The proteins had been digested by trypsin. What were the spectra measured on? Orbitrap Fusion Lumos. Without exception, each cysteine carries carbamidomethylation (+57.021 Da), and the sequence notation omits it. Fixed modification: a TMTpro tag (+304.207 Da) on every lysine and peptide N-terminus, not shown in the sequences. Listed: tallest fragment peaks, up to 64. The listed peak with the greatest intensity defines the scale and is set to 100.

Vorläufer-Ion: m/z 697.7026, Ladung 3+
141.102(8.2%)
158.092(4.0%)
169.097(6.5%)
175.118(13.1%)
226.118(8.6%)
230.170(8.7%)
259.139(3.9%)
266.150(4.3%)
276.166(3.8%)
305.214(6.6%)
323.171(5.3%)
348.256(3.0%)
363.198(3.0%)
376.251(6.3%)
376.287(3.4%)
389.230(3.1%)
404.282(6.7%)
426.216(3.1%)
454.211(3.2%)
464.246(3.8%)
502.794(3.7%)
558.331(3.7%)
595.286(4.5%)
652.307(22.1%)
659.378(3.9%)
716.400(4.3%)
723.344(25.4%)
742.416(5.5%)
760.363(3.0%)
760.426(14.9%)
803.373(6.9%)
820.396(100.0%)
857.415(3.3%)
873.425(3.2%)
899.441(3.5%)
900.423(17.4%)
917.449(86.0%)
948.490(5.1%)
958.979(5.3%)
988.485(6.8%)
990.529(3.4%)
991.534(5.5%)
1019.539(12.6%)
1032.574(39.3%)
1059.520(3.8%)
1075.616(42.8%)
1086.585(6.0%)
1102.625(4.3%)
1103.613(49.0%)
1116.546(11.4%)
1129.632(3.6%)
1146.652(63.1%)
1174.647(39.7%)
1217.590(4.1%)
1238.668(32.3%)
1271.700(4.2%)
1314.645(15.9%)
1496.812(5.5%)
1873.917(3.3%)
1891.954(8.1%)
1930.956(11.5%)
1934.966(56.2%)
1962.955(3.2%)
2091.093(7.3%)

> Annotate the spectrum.
mz,ion
175.118,y_1 +R
276.166,y_2 +T
363.198,y_3 +S
464.246,y_4 +T
595.286,y_5 +M
652.307,y_6 +G
723.344,y_7 +A
820.396,y_8 +P
917.449,y_9 +P
988.485,y_10 +A
1059.520,y_11 +A
1116.546,y_12 +G
1217.590,y_13 +T
1314.645,y_14 +P
389.230,b_4++
1032.574,b_7 +PTG
1103.613,b_8 +A
1174.647,b_9 +A
1271.700,b_10 +P
1496.812,b_13 +PAG
158.092,y_1-NH3
259.139,y_2-NH3
803.373,y_8-NH3
899.441,y_9-H2O
900.423,y_9-NH3
558.331,b_2-NH3
659.378,b_3-NH3
760.426,b_4-NH3
1086.585,b_8-NH3
1075.616,a_8
1146.652,a_9
2091.093,precursor
141.102,int AP-CO
169.097,int AP
226.118,int PAG
266.150,int APP
323.171,int PPAG
454.211,int PPAGM
305.214,whole tag

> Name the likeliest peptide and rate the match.
#1 RNTTPTGAAPPAGMTSTR, probability 0.99